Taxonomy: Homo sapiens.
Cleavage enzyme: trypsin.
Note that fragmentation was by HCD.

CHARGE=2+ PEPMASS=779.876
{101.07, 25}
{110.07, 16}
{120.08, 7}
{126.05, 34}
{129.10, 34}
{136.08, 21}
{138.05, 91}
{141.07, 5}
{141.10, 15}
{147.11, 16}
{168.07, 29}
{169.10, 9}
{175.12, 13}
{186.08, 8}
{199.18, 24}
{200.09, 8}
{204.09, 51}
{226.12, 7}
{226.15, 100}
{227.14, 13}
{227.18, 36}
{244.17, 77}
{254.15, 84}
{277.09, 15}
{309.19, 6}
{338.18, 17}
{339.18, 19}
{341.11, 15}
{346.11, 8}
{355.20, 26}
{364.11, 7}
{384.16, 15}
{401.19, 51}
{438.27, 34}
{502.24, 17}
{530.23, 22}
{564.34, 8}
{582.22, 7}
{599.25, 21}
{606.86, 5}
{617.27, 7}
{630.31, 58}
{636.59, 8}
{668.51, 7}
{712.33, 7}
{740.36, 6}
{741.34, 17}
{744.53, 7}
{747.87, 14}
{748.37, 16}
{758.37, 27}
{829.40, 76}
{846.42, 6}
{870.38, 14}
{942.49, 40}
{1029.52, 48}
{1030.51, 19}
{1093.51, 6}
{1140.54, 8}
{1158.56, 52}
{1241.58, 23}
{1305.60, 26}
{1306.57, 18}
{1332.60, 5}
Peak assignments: y1 +K at 147.11 | y2 +P at 244.17 | y6 at 630.31 | y7 +Q at 758.37 | y8 +A at 829.40 | y9 +L at 942.49 | y10 +S at 1029.52 | y11 +E at 1158.56 | b3 +[+42.0106]-NLM at 401.19 | b4 +E at 530.23 | y1-H2O at 129.10 | y2-H2O at 226.15 | y2-NH3 at 227.14 | y3-H2O at 355.20 | y7-H2O at 740.36 | y7-NH3 at 741.34 | b3-NH3 at 384.16 | b5-H2O at 599.25 | b6-H2O at 712.33 | immonium Q at 101.07
Top candidate: [+42.0106]-NLMESLAQGAEEPK, probability 0.99
Mods: acetylation on the N-terminus; Formula: C65H107N17O25S; Calculated mass: 1557.7345 Da; Matched intensity: 48%; Protein's organism: Homo sapiens